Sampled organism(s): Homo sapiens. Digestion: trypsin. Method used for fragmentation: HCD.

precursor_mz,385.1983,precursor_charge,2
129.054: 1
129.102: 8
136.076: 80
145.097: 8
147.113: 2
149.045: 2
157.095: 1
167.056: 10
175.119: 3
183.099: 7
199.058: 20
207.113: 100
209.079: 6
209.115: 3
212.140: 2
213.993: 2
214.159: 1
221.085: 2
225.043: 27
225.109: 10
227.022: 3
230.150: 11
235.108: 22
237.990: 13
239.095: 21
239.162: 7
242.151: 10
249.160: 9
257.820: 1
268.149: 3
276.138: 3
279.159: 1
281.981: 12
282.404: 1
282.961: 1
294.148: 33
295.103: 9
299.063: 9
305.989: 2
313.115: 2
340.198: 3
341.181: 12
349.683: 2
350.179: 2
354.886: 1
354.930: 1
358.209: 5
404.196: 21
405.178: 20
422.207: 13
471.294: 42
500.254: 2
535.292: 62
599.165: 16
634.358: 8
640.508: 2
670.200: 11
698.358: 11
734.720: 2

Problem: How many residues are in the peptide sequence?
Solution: 6 residues long.

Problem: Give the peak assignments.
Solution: 147.113 y1 +K; 294.148 y2 +M(ox); 422.207 y3 +Q; 535.292 y4 +I; 268.149 y4++; 698.358 y5 +Y; 349.683 y5++; 235.108 b2 +AY; 129.102 y1-H2O; 230.150 y2-CH4SO; 276.138 y2-H2O; 358.209 y3-CH4SO; 404.196 y3-H2O; 405.178 y3-NH3; 471.294 y4-CH4SO; 634.358 y5-CH4SO; 207.113 a2; 242.151 IQ internal; 136.076 imm(Y)

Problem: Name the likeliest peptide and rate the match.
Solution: AYIQM(ox)K
Posterior probability: 98%

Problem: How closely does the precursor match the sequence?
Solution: The computed m/z is 385.1993; the error is therefore -2.5 ppm.

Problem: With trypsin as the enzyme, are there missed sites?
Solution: None were missed.

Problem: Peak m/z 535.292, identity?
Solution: The signal at m/z 535.292 is annotated y4: the last 4 residues (IQMK), charge 1+.

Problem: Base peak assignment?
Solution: m/z 207.113 is assigned as a2, that is, the first 2 residues (AY), charge 1+, minus CO.